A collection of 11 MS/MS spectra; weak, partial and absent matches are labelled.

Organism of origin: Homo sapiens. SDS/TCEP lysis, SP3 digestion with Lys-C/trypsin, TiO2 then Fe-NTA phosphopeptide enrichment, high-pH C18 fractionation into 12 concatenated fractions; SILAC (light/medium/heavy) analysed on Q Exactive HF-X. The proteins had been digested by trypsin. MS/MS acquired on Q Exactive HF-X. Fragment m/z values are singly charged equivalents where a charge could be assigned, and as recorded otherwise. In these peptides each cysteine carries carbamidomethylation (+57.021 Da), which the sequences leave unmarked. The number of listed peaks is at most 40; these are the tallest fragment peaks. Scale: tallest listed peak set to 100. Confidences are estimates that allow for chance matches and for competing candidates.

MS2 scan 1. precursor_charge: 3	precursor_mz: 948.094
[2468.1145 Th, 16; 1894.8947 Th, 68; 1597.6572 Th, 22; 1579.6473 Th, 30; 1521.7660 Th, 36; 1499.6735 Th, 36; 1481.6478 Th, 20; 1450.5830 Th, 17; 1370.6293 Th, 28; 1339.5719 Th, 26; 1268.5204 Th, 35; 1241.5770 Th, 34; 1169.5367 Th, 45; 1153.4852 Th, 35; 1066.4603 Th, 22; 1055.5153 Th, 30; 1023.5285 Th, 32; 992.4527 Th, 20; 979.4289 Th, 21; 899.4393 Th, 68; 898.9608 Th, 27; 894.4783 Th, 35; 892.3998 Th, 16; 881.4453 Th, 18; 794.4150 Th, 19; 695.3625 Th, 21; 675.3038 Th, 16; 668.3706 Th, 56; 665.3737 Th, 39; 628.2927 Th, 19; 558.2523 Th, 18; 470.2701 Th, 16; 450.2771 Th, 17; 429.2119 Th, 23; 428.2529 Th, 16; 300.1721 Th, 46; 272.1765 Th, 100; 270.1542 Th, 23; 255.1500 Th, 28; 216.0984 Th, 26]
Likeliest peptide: SQSSEGVSSLSSSPSNSLETQSQS(+79.97)LSR(+6.02) (low, 45%); alternatively SQSSEGVSSLSSSPSNSLETQSQSLS(+79.97)R(+6.02) (low, 40%); alternatively another sequence or form (very low, 15%)
Positional isomers that this scan does not fully resolve.
Fragment ions for the leading candidate: 665.3737 y6-H3PO4, 1521.7660 y14-H3PO4, 894.4783 y8-H3PO4, 1023.5285 y9-H3PO4, 216.0984 b2, 992.4527 y8, 450.2771 y4-H3PO4, 675.3038 b7

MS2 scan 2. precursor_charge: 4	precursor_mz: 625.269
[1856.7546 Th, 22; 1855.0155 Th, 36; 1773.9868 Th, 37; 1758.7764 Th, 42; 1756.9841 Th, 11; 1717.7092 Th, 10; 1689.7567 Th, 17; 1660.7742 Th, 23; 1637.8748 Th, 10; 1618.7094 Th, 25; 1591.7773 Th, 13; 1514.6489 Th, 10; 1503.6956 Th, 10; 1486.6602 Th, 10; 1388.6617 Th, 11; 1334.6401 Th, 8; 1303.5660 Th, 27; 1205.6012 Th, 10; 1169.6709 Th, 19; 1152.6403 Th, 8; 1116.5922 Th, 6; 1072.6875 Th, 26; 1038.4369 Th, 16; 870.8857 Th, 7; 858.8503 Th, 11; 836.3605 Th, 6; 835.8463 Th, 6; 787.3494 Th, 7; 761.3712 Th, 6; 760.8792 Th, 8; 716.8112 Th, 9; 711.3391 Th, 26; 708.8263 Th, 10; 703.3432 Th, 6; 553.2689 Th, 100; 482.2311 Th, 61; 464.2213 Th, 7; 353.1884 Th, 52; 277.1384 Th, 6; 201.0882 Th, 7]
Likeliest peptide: VS(+79.97)PCHSR(+6.02)QPS(+79.97)VISDASAAEGDR(+6.02) (low, 60%); alternatively VSPCHS(+79.97)R(+6.02)QPS(+79.97)VISDASAAEGDR(+6.02) (very low, 10%); alternatively VS(+79.97)PCHSR(+6.02)QPSVIS(+79.97)DASAAEGDR(+6.02) (very low, 10%); alternatively VS(+79.97)PCHS(+79.97)R(+6.02)QPSVISDASAAEGDR(+6.02) (very low, 10%); alternatively another sequence or form (very low, 10%)
Positional isomers that this scan does not fully resolve.
Fragment ions for the leading candidate: 553.2689 y5, 482.2311 y4, 353.1884 y3, 1303.5660 b11-H3PO4, 711.3391 y7, 1618.7094 b14-H3PO4, 1856.7546 b16-H2O, 1689.7567 b15-H3PO4, 1038.4369 b8, 858.8503 b14^2, 1514.6489 b12, 1503.6956 b13-H3PO4, 201.0882 AE internal, 464.2213 y4-H2O, 277.1384 y5^2

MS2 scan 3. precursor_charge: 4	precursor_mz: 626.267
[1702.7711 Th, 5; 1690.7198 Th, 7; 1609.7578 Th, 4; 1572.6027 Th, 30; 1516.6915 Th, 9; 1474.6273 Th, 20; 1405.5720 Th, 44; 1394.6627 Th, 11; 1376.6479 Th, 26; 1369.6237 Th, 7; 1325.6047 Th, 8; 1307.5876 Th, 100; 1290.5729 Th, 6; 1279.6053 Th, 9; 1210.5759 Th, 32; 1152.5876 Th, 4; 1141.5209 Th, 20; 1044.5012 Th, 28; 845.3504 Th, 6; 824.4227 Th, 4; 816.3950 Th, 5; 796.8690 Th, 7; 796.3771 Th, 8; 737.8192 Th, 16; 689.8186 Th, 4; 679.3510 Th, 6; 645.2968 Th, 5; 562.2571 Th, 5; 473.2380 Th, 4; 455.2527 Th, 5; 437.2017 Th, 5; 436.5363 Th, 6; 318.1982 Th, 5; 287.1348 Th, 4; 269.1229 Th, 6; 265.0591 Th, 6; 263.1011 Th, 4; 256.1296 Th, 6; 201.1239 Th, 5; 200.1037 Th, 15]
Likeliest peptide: AQSVSLEGSAPS(+79.97)PS(+79.97)PMHSHHHR(+6.02) (very high, 98%)
Fragment ions: 1210.5759 y10-H3PO4, 1572.6027 y12, 1044.5012 y8, 1474.6273 y12-H3PO4, 737.8192 y12-H3PO4^2, 200.1037 b2, 845.3504 y15-H3PO4^2, 679.3510 y5, 256.1296 SAP internal, 269.1229 b3-H2O, 816.3950 y6, 455.2527 y3, 318.1982 y2, 473.2380 b5, 287.1348 b3

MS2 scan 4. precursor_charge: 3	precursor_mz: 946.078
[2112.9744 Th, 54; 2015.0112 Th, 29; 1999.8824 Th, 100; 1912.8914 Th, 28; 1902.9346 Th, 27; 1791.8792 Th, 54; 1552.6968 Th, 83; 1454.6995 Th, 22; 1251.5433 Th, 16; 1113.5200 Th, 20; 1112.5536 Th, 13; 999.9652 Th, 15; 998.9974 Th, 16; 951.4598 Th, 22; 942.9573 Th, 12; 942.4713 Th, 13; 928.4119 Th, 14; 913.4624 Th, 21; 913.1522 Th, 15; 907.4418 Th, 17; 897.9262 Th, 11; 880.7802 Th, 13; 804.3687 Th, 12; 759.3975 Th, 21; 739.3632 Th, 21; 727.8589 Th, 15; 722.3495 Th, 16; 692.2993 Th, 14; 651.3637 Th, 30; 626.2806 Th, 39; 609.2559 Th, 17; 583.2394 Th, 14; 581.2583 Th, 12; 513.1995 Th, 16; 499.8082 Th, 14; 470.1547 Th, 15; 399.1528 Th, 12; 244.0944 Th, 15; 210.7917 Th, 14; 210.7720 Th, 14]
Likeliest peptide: AS(+79.97)EENLLSSSSVPSADR(+6.02)DSS(+79.97)PTTNSK(+4.03) (low, 45%); alternatively AS(+79.97)EENLLSSSSVPSADR(+6.02)DS(+79.97)SPTTNSK(+4.03) (very low, 10%); alternatively another sequence or form (low, 45%)
Positional isomers that this scan does not fully resolve.
Fragment ions for the leading candidate: 1999.8824 y19, 1552.6968 y14, 2112.9744 y20, 626.2806 b6-H3PO4, 651.3637 y6, 2015.0112 y20-H3PO4, 951.4598 y19-H3PO4^2, 1454.6995 y14-H3PO4, 739.3632 b7-H3PO4, 1113.5200 y21^2, 513.1995 b5-H3PO4, 244.0944 EN internal, 727.8589 y14-H3PO4^2, 399.1528 b4-H3PO4

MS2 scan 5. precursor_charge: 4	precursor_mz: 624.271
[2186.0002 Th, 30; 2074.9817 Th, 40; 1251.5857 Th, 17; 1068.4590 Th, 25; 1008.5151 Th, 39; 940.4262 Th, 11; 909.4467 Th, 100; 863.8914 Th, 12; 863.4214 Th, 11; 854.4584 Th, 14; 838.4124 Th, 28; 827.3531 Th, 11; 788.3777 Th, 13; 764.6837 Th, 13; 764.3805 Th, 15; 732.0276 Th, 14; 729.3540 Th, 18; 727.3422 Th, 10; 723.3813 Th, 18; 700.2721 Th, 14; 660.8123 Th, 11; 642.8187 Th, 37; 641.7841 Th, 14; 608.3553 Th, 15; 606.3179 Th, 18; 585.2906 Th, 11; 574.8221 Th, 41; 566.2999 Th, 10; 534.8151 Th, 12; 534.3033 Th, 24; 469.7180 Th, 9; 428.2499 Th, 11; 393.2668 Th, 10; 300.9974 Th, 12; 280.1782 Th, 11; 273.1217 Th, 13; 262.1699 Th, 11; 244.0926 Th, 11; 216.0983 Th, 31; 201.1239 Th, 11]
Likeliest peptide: SSESS(+79.97)PNHSLHNEVADDSQLEK(+4.03) (low, 50%); alternatively SSES(+79.97)SPNHSLHNEVADDSQLEK(+4.03) (very low, 15%); alternatively S(+79.97)SESSPNHSLHNEVADDSQLEK(+4.03) (very low, 10%); alternatively SS(+79.97)ESSPNHSLHNEVADDSQLEK(+4.03) (very low, 10%)
Positional isomers that this scan does not fully resolve.
Fragment ions for the leading candidate: 909.4467 y8, 1008.5151 y9, 838.4124 y7, 723.3813 y6, 608.3553 y5, 262.1699 y2-H2O, 863.4214 y15^2, 280.1782 y2, 393.2668 y3

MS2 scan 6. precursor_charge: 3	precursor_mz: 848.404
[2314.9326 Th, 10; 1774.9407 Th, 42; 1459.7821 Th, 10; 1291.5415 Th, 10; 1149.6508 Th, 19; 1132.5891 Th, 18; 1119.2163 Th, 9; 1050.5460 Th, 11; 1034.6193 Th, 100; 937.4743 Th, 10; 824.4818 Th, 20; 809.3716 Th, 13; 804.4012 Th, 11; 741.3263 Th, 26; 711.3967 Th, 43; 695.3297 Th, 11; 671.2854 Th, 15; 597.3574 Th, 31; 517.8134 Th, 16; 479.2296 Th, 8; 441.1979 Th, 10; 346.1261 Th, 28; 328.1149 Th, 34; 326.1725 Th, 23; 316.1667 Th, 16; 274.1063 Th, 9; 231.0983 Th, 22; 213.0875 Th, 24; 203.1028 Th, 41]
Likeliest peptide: TEDPDLPAFYFDPLINPIS(+79.97)HR(+6.02) (high, 90%)
Fragment ions: 1034.6193 y9-H3PO4, 711.3967 y6-H3PO4, 1774.9407 y15-H3PO4, 203.1028 a2, 328.1149 b3-H2O, 597.3574 y5-H3PO4, 346.1261 b3, 213.0875 b2-H2O, 231.0983 b2, 824.4818 y7-H3PO4, 1149.6508 y10-H3PO4, 1132.5891 y9, 316.1667 PAF internal, 517.8134 y9-H3PO4^2, 671.2854 b6, 809.3716 y6, 695.3297 y5, 1050.5460 y18-H3PO4^2, 441.1979 DPDL internal, 1459.7821 y12-H3PO4, 479.2296 PAFY internal

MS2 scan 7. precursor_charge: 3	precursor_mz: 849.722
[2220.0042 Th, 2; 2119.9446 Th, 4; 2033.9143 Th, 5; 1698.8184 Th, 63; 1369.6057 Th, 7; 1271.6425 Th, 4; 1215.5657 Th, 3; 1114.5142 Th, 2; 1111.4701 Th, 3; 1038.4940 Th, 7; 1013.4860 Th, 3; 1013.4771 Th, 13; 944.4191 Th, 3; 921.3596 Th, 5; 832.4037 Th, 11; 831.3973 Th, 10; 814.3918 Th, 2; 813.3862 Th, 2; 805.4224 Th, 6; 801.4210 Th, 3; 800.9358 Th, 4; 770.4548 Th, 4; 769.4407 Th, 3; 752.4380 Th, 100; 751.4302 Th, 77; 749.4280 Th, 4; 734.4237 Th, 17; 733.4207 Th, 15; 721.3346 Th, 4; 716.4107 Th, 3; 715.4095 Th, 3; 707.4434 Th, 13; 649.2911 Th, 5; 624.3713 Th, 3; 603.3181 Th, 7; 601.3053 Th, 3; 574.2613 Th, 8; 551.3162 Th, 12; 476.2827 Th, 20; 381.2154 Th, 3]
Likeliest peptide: VPHLEEVM(+15.99)SPVTTPT(+79.97)DEDVGHR(+6.02) (low, 55%); alternatively VPHLEEVM(+15.99)SPVTT(+79.97)PTDEDVGHR(+6.02) (very low, 5%); alternatively another sequence or form (low, 40%)
Positional isomers that this scan does not fully resolve.
Fragment ions for the leading candidate: 1013.4771 y9-H3PO4, 1038.4940 b9, 1215.5657 y11-H3PO4, 1111.4701 y9, 1114.5142 y10-H3PO4

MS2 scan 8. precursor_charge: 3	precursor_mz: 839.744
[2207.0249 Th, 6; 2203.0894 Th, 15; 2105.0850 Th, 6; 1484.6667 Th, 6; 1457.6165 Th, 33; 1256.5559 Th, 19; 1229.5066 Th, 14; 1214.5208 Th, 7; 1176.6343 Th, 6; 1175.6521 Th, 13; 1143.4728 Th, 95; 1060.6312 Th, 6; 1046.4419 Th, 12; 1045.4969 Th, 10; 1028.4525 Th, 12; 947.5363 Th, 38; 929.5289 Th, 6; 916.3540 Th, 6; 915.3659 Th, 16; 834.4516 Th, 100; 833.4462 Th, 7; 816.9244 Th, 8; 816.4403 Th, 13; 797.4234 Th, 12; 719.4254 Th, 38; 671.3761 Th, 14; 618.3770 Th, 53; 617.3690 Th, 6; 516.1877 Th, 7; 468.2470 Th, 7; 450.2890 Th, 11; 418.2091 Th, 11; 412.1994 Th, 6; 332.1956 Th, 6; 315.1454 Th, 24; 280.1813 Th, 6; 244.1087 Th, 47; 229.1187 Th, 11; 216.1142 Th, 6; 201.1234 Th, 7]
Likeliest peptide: GWAPPGPS(+79.97)PSSGALDLLDTPAGLEK(+4.03) (moderate, 70%); alternatively GWAPPGPSPS(+79.97)SGALDLLDTPAGLEK(+4.03) (very low, 15%); alternatively GWAPPGPSPSS(+79.97)GALDLLDTPAGLEK(+4.03) (very low, 10%)
Positional isomers that this scan does not fully resolve.
Fragment ions for the leading candidate: 834.4516 y8, 618.3770 y6, 244.1087 b2, 719.4254 y7, 947.5363 y9, 1457.6165 b15, 315.1454 b3, 2203.0894 y22, 1229.5066 b13, 816.4403 y8-H2O, 1175.6521 y11, 450.2890 y4, 229.1187 LD internal, 516.1877 PPGPS(+79.97) internal, 201.1234 LD-CO internal, 468.2470 PAGLE internal, 412.1994 b4, 216.1142 a2, 1060.6312 y10, 929.5289 y9-H2O, 280.1813 y2

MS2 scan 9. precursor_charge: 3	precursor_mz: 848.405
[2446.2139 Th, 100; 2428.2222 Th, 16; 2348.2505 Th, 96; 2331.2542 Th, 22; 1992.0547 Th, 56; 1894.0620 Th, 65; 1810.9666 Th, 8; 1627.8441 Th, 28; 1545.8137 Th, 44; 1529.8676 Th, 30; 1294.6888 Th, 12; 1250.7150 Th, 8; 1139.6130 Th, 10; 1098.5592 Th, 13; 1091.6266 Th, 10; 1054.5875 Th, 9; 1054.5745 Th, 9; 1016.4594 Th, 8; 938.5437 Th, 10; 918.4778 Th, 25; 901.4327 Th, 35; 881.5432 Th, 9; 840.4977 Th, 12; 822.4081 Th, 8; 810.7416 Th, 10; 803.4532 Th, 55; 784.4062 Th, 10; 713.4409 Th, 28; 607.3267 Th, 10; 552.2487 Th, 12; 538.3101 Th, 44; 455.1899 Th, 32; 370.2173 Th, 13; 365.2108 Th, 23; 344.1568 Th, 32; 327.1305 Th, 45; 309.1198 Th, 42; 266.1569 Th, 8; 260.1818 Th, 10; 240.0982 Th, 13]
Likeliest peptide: R(+6.02)PS(+79.97)QGAAGS(+79.97)PSLESGGGPAPPALGPR(+6.02) (very low, 20%); alternatively R(+6.02)PSQGAAGS(+79.97)PS(+79.97)LESGGGPAPPALGPR(+6.02) (very low, 15%); alternatively R(+6.02)PSQGAAGS(+79.97)PSLES(+79.97)GGGPAPPALGPR(+6.02) (very low, 10%); alternatively another sequence or form (low, 55%)
Positional isomers that this scan does not fully resolve.
Fragment ions for the leading candidate: 713.4409 y7, 938.5437 y10, 260.1818 b2, 1139.6130 y13, 881.5432 y9

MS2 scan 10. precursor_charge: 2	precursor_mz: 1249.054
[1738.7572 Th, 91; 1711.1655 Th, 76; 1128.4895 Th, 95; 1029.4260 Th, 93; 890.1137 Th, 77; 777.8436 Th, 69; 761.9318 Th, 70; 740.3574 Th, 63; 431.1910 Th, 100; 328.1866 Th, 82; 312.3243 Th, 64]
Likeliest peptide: VDLVSFPSS(+79.97)PIM(+15.99)VDNDSSGTSDK(+4.03) (low, 45%); alternatively VDLVSFPS(+79.97)SPIM(+15.99)VDNDSSGTSDK(+4.03) (very low, 15%); alternatively another sequence or form (low, 40%)
Positional isomers that this scan does not fully resolve.
Fragment ions for the leading candidate: 1128.4895 y11, 1029.4260 y10, 1738.7572 y17-H3PO4, 328.1866 b3, 777.8436 y15-H3PO4^2

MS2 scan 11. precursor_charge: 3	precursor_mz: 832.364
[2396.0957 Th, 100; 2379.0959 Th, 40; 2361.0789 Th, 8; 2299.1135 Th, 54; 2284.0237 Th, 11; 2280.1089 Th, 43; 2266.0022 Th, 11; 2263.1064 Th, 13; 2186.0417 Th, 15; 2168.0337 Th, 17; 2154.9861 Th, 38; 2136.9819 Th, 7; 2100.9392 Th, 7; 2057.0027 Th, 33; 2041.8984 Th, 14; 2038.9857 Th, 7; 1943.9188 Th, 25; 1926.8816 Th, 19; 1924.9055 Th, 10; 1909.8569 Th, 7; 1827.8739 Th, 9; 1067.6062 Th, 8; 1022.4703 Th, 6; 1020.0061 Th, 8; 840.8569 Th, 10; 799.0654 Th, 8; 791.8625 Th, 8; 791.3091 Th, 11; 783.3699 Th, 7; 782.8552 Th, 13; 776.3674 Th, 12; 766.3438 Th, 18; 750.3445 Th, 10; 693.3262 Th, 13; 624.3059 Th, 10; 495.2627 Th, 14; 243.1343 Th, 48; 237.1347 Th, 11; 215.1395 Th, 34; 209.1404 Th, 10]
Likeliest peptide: IEIDNK(+4.03)VS(+79.97)DEEDK(+4.03)TS(+79.97)EGQER(+6.02) (moderate, 65%); alternatively IEIDNK(+4.03)VSDEEDK(+4.03)T(+79.97)S(+79.97)EGQER(+6.02) (very low, 20%); alternatively IEIDNK(+4.03)VS(+79.97)DEEDK(+4.03)T(+79.97)SEGQER(+6.02) (very low, 5%)
Positional isomers that this scan does not fully resolve.
Fragment ions for the leading candidate: 243.1343 b2, 2154.9861 y18-H3PO4, 215.1395 a2, 1926.8816 y16-H3PO4, 495.2627 y4, 2041.8984 y17-H3PO4, 693.3262 y6-H3PO4, 2284.0237 y19-H3PO4, 791.3091 y6, 840.8569 y14-H3PO4^2, 624.3059 y5